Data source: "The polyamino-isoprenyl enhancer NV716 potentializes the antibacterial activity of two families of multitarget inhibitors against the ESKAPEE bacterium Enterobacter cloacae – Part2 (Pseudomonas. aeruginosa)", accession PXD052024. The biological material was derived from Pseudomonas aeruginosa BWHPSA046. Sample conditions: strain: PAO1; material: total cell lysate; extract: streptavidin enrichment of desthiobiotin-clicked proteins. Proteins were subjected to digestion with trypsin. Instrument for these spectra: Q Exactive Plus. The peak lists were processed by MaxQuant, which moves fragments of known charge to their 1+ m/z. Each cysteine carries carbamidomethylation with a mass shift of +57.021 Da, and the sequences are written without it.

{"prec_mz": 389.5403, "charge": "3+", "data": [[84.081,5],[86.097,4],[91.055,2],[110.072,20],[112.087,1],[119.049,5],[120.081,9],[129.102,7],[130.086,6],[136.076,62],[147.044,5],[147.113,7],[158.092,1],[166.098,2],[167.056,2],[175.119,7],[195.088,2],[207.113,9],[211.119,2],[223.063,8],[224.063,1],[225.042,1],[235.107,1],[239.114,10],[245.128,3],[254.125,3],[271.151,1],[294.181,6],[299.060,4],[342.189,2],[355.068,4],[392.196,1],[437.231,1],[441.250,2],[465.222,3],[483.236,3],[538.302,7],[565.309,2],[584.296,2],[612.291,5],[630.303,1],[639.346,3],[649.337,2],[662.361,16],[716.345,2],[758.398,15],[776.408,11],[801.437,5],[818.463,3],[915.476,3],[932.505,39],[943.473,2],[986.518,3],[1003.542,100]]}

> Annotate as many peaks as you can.
175.119 [y(1) +R] | 565.309 [y(5)] | 662.361 [y(6) +P] | 818.463 [y(7) +R] | 932.505 [y(8) +N] | 1003.542 [y(9) +A] | 235.107 [b(2) +YA] | 716.345 [b(7)] | 158.092 [y(1)-NH3] | 801.437 [y(7)-NH3] | 915.476 [y(8)-NH3] | 986.518 [y(9)-NH3] | 584.296 [b(5)-H2O] | 207.113 [a(2)] | 271.151 [int(NR)] | 342.189 [int(ANR)] | 86.097 [Imm-L/I] | 112.087 [Imm-R-NH3] | 136.076 [Imm-Y]

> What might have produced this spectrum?
YANRPGGYLR (0.99)